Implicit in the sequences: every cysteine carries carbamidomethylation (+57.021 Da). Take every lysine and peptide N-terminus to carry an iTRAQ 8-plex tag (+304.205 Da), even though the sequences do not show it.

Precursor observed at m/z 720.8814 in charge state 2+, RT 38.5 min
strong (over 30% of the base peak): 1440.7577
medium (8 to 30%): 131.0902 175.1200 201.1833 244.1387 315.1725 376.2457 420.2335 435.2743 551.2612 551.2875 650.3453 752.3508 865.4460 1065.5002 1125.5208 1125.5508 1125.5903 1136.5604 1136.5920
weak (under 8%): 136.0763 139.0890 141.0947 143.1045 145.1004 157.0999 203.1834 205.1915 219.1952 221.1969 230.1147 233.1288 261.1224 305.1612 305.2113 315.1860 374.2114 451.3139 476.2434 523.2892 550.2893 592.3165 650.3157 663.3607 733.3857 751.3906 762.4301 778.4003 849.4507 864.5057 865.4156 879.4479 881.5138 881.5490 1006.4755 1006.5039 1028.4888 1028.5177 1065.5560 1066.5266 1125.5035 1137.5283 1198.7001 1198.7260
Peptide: ASEAVEDIFR, probability 0.99
Chemical formula: C56[13C]7H101N16[15N]O21
Precursor mass error: -5.6 ppm
Intensity explained: 37%
Bond coverage: 7 of 9
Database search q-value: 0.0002
Protein: Laminin G domain-containing protein (CSPG4, A0ABI7YH04)
Protein's organism: Felis catus
Observed mass: 1439.748 Da
Order not fixed by the main ion series: S2-E3, I8-F9
Annotation:
- precursor, 1440.7577
- y3, 435.2743
- b1, 376.2457
- y1, 175.1200
- y9, 1065.5002
- y7, 849.4507
- intact tag, 305.2113
- b7, 1006.5039
- y2-NH3, 305.1612
- b4, 663.3607
- y4, 550.2893
- b3, 592.3165
- y6, 778.4003
- b5, 762.4301

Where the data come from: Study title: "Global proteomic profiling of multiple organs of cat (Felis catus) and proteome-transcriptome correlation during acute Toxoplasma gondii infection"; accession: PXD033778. The sample is from Felis catus. The sample: time: 7 days post-infection. The proteins had been digested by trypsin. Measurements were performed with TripleTOF 5600 as the instrument.